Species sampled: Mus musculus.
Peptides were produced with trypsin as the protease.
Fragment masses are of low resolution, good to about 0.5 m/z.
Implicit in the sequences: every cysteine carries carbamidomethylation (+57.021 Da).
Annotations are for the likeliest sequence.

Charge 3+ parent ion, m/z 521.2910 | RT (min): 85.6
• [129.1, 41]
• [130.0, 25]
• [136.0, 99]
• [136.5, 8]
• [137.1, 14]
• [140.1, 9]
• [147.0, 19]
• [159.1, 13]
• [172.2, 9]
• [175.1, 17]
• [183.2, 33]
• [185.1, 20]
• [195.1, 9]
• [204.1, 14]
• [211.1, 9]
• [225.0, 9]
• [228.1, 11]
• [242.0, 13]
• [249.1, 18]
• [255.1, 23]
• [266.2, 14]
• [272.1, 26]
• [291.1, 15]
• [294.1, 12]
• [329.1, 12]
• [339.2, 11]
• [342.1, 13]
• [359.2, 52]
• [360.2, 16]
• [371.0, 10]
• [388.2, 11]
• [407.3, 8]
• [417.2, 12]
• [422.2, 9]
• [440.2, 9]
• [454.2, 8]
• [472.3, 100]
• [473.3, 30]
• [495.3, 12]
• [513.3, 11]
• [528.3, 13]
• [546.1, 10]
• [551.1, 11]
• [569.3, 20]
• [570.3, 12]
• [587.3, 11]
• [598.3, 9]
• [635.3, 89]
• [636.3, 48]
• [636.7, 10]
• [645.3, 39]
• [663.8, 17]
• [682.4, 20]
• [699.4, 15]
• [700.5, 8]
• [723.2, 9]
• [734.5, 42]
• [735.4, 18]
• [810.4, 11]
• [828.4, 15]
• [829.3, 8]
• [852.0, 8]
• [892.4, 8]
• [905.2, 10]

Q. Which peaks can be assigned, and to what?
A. y1 (175.1); y2 (272.1); y3 (359.2); y4 (472.3); y5 (635.3); y6 (734.5); b5 (587.3); b5^2 (294.1); b7 (828.4); y4-18 (454.2); b5-18 (569.3); b6-18 (682.4); b7-18 (810.4); Imm-Y (136.0); y3 M+1 (360.2); y4 M+1 (473.3); y5 M+1 (636.3); y6 M+1 (735.4); b7 M+1 (829.3)

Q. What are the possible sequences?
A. ETVKELQVYISPR (confidence 99%)